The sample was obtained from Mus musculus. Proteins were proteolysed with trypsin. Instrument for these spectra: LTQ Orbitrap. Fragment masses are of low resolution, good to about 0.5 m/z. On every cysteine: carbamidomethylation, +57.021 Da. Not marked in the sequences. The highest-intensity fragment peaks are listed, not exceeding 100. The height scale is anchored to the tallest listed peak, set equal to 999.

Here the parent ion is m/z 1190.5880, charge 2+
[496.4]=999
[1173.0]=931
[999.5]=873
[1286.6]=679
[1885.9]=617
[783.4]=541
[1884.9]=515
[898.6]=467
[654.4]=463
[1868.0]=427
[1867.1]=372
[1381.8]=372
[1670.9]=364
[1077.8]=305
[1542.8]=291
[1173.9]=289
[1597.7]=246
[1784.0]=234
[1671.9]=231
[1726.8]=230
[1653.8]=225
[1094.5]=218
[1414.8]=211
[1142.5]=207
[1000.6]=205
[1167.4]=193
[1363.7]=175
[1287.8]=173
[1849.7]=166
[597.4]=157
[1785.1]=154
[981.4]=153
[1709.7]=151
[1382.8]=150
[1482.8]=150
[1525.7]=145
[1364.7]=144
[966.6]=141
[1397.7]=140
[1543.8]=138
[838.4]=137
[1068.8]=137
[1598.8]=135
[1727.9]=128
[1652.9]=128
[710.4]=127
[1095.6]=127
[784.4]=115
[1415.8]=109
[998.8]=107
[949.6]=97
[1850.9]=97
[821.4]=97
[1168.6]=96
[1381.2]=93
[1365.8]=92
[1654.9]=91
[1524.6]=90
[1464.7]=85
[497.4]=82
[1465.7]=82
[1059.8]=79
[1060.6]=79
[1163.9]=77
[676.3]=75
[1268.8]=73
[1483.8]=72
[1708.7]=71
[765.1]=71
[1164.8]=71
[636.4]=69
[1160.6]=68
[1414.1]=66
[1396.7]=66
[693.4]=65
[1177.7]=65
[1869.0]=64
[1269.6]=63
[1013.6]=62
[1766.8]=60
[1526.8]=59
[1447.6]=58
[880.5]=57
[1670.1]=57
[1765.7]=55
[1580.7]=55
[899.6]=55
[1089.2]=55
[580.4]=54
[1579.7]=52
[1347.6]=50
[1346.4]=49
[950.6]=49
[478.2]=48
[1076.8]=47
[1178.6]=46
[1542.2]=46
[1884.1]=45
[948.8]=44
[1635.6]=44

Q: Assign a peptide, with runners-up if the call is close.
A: LLQNQIQQQTWTDEGTPSMR[+6.0201] (confident, 99%)

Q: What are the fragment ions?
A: 478.2 y4-H2O, 496.4 y4, 497.4 y4 13C, 597.4 b5 or y5, 636.4 y6-H2O, 654.4 y6, 693.4 b6-NH3, 710.4 b6, 783.4 y7, 784.4 y7 13C, 821.4 b7-NH3, 838.4 b7, 880.5 y8-H2O, 898.6 y8, 899.6 y8 13C, 948.8 b8-H2O, 949.6 b8-NH3, 950.6 b8-NH3 13C, 966.6 b8, 981.4 y9-H2O, 999.5 y9, 1000.6 y9 13C, 1013.6 y17++, 1076.8 b9-H2O, 1077.8 y18++ or b9-NH3, 1094.5 b9, 1095.6 b9 13C, 1177.7 b10-H2O, 1268.8 y11-H2O, 1286.6 y11, 1287.8 y11 13C, 1363.7 b11-H2O, 1364.7 b11-H2O 13C, 1381.8 b11, 1382.8 b11 13C, 1396.7 y12-H2O, 1397.7 y12-NH3, 1414.8 y12, 1415.8 y12 13C, 1482.8 b12, 1483.8 b12 13C, 1525.7 y13-NH3, 1526.8 y13-NH3 13C, 1542.8 y13, 1543.8 y13 13C, 1597.7 b13, 1598.8 b13 13C, 1652.9 y14-H2O, 1653.8 y14-NH3, 1654.9 y14-NH3 13C, 1670.9 y14, 1671.9 y14 13C, 1709.7 b14-NH3, 1726.8 b14, 1727.9 b14 13C, 1784.0 y15 or b15, 1867.1 b16-H2O, 1868.0 b16-H2O 13C, 1884.9 b16, 1885.9 b16 13C

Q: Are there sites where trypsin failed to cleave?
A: The peptide contains none.

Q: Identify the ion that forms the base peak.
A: At m/z 496.4 the ion is y4, which denotes the last 4 residues (PSMR), charge 1+.

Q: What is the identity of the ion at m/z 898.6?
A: The ion at m/z 898.6 is y8, corresponding to the last 8 residues (DEGTPSMR), charge 1+.